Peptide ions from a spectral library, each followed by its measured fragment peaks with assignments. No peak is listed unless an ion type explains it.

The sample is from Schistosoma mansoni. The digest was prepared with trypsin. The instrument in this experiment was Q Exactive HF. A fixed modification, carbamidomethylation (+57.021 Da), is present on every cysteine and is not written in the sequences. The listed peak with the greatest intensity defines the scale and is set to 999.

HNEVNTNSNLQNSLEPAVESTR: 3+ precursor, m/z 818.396
169.095 42 PA internal
175.119 22 y1
202.082 45 NS internal
252.109 41 b2
363.198 55 y3
381.151 43 b3
480.219 90 b4
492.242 69 y4
591.310 58 y5
594.261 85 b5
662.347 36 y6
695.309 49 b6
759.398 999 y7
809.354 62 b7
870.434 41 y8-H2O
888.441 350 y8
896.384 55 b8
1001.524 201 y9
1010.419 149 b9
1088.558 133 y10
1106.490 22 b10-NH3
1123.514 99 b10
1185.581 63 y11-NH3
1202.596 270 y11
1251.570 43 b11
1313.631 47 y12-NH3
1330.654 39 y12
ID confidence: fairly high

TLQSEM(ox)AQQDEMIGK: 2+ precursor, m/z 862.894
129.102 278 y1-H2O
147.112 150 y1
186.123 158 y2-H2O
187.144 999 a2
198.087 79 QS-H2O internal
204.134 838 y2
215.139 272 b2
216.098 83 QS internal
317.218 375 y3
343.198 130 b3
376.117 80 DEM internal
443.191 487 AQQD internal
448.257 312 y4
577.304 279 y5
692.329 249 y6
803.360 183 y7-NH3
820.387 446 y7
931.419 179 y8-NH3
948.441 106 y8
1019.487 642 y9
1102.520 159 y10-CH4SO
1166.509 177 y10
1231.560 188 y11-CH4SO
1295.556 124 y11
1318.592 490 y12-CH4SO
1382.587 758 y12
1493.623 82 y13-NH3
ID confidence: high

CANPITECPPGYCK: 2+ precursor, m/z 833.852
133.042 82 a1
147.113 73 y1
204.080 55 a2
232.075 197 b2
346.119 225 b3
624.281 83 y5
721.333 999 y6
881.365 139 y7
1111.456 312 y9
1321.588 428 y11
ID confidence: high

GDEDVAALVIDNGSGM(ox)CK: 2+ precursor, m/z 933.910
302.097 106 b3
307.143 165 y2
399.115 105 b4-H2O
417.126 149 b4
511.201 172 y4
516.193 179 b5
587.229 125 b6
655.254 384 y6
705.301 409 y7-CH4SO
769.294 407 y7
884.326 578 y8
997.404 999 y9
1032.474 921 y10-CH4SO
1096.468 808 y10
1145.557 365 y11-CH4SO
1216.592 253 y12-CH4SO
1280.595 356 y12
1351.627 401 y13
ID confidence: high